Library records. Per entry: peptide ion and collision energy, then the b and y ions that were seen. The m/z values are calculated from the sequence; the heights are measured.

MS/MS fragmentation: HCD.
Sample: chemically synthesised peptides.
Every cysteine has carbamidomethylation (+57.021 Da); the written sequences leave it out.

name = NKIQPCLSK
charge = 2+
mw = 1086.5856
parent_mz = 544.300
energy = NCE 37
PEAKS
604.31[100] "y5"
243.15[27] "b2"
845.45[27] "y7"
356.23[23] "b3"
234.14[21] "y2"
507.26[13] "y4"
347.23[13] "y3"
147.11[10] "y1"
732.37[9] "y6"
484.29[7] "b4"
487.28[6] "y8(2+)"
741.37[2] "b6"
291.17[2] "b5(2+)"
854.46[1] "b7"
581.34[1] "b5"
973.55[1] "y8"
471.25[1] "b8(2+)"

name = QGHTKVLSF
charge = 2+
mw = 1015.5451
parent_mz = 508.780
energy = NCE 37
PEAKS
166.09[100] "y1"
253.12[67] "y2"
424.19[10] "b4"
323.15[9] "b3"
651.36[8] "b6"
764.44[7] "b7"
426.24[6] "b8(2+)"
593.37[6] "y5"
416.24[5] "y7(2+)"
831.47[4] "y7"
694.41[4] "y6"
851.47[4] "b8"
552.29[3] "b5"
366.20[3] "y3"
186.09[3] "b2"

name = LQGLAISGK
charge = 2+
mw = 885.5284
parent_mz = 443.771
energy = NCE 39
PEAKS
291.17[100] "y3"
242.15[71] "b2"
204.13[33] "y2"
645.39[33] "y7"
147.11[30] "y1"
475.29[27] "y5"
404.25[26] "y4"
299.17[20] "b3"
588.37[6] "y6"
773.45[3] "y8"

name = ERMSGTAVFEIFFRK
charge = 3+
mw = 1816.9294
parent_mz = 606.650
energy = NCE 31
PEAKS
733.33[100] "b7"
832.40[81] "b8"
597.35[78] "y4"
839.48[62] "y6"
710.43[58] "y5"
986.55[54] "y7"
147.11[42] "y1"
493.78[39] "y7(2+)"
450.28[22] "y3"
1108.51[19] "b10"
979.47[17] "b9"
662.29[16] "b6"
355.72[15] "y5(2+)"
416.70[14] "b8(2+)"
367.17[11] "b7(2+)"
420.24[10] "y6(2+)"
490.24[10] "b9(2+)"
299.18[7] "y4(2+)"
554.76[6] "b10(2+)"
543.31[6] "y8(2+)"
1085.61[6] "y8"
303.21[5] "y2"
836.42[5] "b14(2+)"

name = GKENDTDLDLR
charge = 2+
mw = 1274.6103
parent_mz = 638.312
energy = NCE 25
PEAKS
1090.50[100] "y9"
288.20[71] "y2"
186.12[69] "b2"
961.46[57] "y8"
732.39[48] "y6"
988.42[42] "b9"
544.24[32] "b5"
516.31[31] "y4"
847.42[31] "y7"
315.17[25] "b3"
631.34[24] "y5"
609.80[20] "y10(2+)"
403.23[17] "y3"
760.31[15] "b7"
175.12[12] "y1"
429.21[8] "b4"
1101.51[5] "b10"
645.28[5] "b6"
873.39[5] "b8"
545.75[3] "y9(2+)"
316.17[3] "y5(2+)"

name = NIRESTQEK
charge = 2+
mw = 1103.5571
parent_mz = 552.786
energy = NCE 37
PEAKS
147.11[100] "y1"
829.42[95] "b7"
701.36[73] "b6"
958.46[58] "b8"
276.16[33] "y2"
600.31[26] "b5"
384.24[17] "b3"
877.44[15] "y7"
228.13[15] "b2"
513.28[13] "b4"
721.34[11] "y6"
592.29[8] "y5"
505.26[6] "y4"
351.18[5] "b6(2+)"
439.22[4] "y7(2+)"
495.76[4] "y8(2+)"
415.21[4] "b7(2+)"
479.73[4] "b8(2+)"
404.21[4] "y3"
300.66[2] "b5(2+)"